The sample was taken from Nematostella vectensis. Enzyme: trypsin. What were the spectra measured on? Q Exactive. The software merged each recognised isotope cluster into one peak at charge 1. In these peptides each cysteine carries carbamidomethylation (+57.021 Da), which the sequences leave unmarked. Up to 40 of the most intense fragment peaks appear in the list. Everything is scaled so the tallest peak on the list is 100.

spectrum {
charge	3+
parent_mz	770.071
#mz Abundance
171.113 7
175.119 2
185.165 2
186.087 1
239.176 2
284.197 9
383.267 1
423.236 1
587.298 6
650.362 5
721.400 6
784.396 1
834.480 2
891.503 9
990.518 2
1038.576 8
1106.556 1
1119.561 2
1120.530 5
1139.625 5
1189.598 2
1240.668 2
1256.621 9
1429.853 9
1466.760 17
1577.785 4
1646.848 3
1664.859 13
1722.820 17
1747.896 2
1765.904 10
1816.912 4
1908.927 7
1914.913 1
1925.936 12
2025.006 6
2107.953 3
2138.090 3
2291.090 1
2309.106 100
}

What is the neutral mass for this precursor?
M = (m/z − 1.00728) × 3 = 2307.191 Da.

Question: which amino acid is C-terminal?
Arginine, written R.

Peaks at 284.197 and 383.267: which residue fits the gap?
It works out to 99.070, which fits valine (V) (residue mass 99.068).

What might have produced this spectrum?
AVLVCTPTPLHEQCVLMALR
Confidence: high

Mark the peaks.
171.11 = b2+, 175.12 = y1+, 284.20 = b3+, 383.27 = b4+, 990.52 = y8+, 1119.56 = y9+, 1256.62 = y10+, 1466.76 = y12+, 1646.85 = y14-H2O+, 1664.86 = y14+, 1747.90 = y15-H2O+, 1765.90 = y15+, 1908.93 = y16-NH3+, 1925.94 = y16+, 2025.01 = y17+, 2138.09 = y18+

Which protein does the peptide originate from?
Inositol 2-dehydrogenase (NEMVEDRAFT_v1g188927, A7SEM3), residues 75 to 94.

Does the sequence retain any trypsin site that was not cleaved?
Zero missed sites.

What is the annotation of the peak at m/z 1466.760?
At m/z 1466.760 the ion is y12+, which denotes the last 12 residues (PLHEQCVLMALR), charge 1+.

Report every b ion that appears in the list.
b2, b3 and b4.